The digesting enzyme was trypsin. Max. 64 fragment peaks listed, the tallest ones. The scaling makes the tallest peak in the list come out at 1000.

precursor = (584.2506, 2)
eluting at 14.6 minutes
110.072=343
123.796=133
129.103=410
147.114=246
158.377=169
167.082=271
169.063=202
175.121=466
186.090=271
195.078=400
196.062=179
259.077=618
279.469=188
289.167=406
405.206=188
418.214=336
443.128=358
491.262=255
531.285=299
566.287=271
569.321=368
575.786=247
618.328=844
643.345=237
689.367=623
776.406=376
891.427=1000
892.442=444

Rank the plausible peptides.
#1 EM(+15.99)DSASIENR, near certain, 99%

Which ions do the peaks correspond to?
175.121 [y1]; 289.167 [y2]; 418.214 [y3]; 618.328 [y5]; 689.367 [y6]; 776.406 [y7]; 891.427 [y8]; 259.077 [b2-H2O]

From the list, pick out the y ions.
y1, y2, y3, y5, y6, y7 and y8.

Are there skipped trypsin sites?
None were missed.